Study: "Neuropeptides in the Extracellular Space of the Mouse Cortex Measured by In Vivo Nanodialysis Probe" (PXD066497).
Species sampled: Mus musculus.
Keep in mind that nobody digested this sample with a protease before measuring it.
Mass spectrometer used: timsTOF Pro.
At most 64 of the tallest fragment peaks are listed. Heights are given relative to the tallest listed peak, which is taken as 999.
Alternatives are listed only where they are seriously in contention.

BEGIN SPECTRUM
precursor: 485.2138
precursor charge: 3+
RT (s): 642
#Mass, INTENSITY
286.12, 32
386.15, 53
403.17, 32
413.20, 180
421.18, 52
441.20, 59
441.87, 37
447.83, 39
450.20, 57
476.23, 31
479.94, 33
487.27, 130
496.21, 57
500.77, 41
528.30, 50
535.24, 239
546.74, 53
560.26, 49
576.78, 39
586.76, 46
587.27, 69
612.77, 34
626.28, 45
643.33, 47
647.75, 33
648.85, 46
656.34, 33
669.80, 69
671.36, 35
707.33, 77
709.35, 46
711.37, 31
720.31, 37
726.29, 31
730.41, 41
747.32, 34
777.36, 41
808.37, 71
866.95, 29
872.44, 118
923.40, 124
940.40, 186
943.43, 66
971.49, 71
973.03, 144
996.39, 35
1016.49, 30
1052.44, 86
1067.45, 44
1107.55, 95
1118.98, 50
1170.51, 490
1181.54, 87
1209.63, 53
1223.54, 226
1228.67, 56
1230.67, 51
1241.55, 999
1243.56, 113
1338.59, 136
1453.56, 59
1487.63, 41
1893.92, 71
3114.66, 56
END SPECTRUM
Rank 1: DPATEDTFRMDR - 99%
PTMs: none
Molecular formula: C59H92N18O23S
Monoisotopic mass: 1452.6303 Da
Share of listed intensity explained: 51%
Backbone bonds with an ion: 6 of 11
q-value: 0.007
Source protein: CREB-regulated transcription coactivator 1 (Crtc1, Q68ED7)
Measured neutral mass: 1452.620 Da
Residues the ladder does not order: E5-D6, T7-R9, M10-R12
Peaks accounted for: 421.18 y3; 413.20 y6 2+; 535.24 y8 2+; 1170.51 y9; 1241.55 y10; 1338.59 y11; 669.80 y11 2+; 403.17 y3-H2O; 560.26 y4-NH3; 707.33 y5-NH3; 808.37 y6-NH3; 923.40 y7-NH3; 1052.44 y8-NH3; 1223.54 y10-H2O; 612.77 y10-NH3 2+